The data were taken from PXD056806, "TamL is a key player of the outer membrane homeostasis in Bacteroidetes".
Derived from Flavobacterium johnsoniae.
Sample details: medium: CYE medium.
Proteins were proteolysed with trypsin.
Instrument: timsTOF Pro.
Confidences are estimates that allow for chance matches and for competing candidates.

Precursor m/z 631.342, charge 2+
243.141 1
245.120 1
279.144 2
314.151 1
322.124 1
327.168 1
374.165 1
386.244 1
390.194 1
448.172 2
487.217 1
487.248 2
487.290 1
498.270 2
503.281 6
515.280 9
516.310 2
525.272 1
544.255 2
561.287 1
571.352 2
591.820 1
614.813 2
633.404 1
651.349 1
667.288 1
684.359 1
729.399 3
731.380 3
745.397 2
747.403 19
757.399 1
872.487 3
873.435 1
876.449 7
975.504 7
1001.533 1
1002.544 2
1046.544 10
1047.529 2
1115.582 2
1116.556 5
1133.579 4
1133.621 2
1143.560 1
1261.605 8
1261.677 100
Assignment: KSAVEPFLENK
Confidence: very strong, 99%
Theoretical neutral mass: 1260.6714 Da
Matched intensity: 78%
Cleavages seen: 9 of 10
Specificity: one end was not made by the enzyme
Residues the ladder does not order: P6-F7
Explained peaks:
243.141 1 ?
245.120 1 ?
279.144 2 ?
314.151 1 ?
322.124 1 ?
327.168 1 ?
374.165 1 ?
386.244 1 b4
390.194 1 y3
448.172 2 ?
487.217 1 ?
487.248 2 ?
487.290 1 ?
498.270 2 ?
503.281 6 y4
515.280 9 b5
516.310 2 ?
525.272 1 ?
544.255 2 ?
561.287 1 ?
571.352 2 ?
591.820 1 ?
614.813 2 ?
633.404 1 ?
651.349 1 ?
667.288 1 ?
684.359 1 ?
729.399 3 y6-H2O
731.380 3 ?
745.397 2 ?
747.403 19 y6
757.399 1 ?
872.487 3 b8
873.435 1 ?
876.449 7 y7
975.504 7 y8
1001.533 1 b9
1002.544 2 b9 iso1
1046.544 10 y9
1047.529 2 ?
1115.582 2 b10
1116.556 5 y10-NH3
1133.579 4 y10
1133.621 2 ?
1143.560 1 ?
1261.605 8 ?
1261.677 100 precursor